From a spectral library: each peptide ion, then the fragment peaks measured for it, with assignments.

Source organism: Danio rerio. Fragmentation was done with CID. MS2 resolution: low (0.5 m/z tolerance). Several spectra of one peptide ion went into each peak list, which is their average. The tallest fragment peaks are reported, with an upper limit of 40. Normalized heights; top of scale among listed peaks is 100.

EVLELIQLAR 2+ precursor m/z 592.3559
175.00 10 y1
243.00 16
246.00 43 y2
324.20 12 b3-H2O
342.20 7 b3
359.20 31 y3
453.20 24 b4-H2O
478.40 29 y8++
487.40 100 y4
541.00 26
557.00 8
564.40 8
566.40 46 b5-H2O
575.40 7
578.80 15
581.80 7
583.40 19
586.60 22
600.60 46 y5
679.40 35 b6-H2O
697.40 22 b6
713.60 54 y6
719.60 70
730.60 9
759.40 12
825.60 13 b7
842.60 28 y7
920.60 19 b8-H2O
938.60 36 b8
991.80 16 b9-H2O
1009.60 24 b9
Estimated confidence: 0.99

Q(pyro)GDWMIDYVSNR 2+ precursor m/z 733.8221
376.20 66 y3
377.20 15 y3 M+1
403.20 20
470.20 15 b4
475.40 22 y4
476.40 10
492.40 10
525.20 11
601.20 33 b5
602.20 12 b5 M+1
617.40 29
617.80 18
618.40 11
626.40 14
638.20 27 y5
714.40 43 b6
715.40 20 b6 M+1
716.00 13
716.40 24
721.00 15
724.80 23 precursor-H2O++
725.40 43
725.80 37 precursor-NH3++
753.40 100 y6
754.40 19 y6 M+1
755.40 10
829.40 14 b7
849.60 11
856.40 11
866.60 25 y7
867.60 11 y7 M+1
992.40 26 b8
1091.60 54 b9
1092.60 19 b9 M+1
1093.60 18
1122.80 11
1123.80 40
1124.80 23
1125.80 14
1178.60 16 b10
Estimated confidence: 0.99